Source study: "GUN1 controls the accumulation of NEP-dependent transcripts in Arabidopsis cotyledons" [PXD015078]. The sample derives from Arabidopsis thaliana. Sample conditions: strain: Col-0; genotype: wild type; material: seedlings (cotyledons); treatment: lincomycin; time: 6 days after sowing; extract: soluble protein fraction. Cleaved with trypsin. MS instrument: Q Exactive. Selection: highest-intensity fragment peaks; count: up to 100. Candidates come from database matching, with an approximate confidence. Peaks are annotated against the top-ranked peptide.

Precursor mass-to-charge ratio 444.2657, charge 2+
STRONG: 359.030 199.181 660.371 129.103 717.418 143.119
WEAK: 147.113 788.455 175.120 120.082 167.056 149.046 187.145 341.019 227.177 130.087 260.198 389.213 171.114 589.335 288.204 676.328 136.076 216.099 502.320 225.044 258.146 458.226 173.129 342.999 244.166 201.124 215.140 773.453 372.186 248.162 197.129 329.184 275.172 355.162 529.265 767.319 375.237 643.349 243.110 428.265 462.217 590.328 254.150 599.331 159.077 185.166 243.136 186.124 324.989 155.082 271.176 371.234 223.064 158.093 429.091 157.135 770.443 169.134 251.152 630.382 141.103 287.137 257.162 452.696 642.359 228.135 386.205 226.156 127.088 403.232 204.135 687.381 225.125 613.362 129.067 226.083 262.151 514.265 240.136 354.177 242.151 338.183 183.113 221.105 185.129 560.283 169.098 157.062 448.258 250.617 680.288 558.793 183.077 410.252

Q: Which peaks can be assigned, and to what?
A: 129.103 -> y1-H2O | 717.418 -> y6 | 143.119 -> a2 | 147.113 -> y1 | 788.455 -> y7 | 130.087 -> y1-NH3 | 260.198 -> y2 | 171.114 -> b2 | 258.146 -> b3 | 371.234 -> y3-H2O | 770.443 -> y7-H2O | 630.382 -> y5 | 386.205 -> b4 | 613.362 -> y5-NH3 | 240.136 -> b3-H2O

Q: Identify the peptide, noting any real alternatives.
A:
#1 VASQLEIK | 0.99

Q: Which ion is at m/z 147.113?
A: The peak at m/z 147.113 is y1: the last residue (K), charge 1+.

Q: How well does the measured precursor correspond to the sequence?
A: By calculation the m/z is 444.2635, which means an error of +5.0 ppm.

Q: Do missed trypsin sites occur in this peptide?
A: Zero missed sites.

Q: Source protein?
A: Protein disulfide isomerase-like 1-6 (PDIL1-6, Q66GQ3), residues 141 to 148; it is shared, with other genes numbering 1.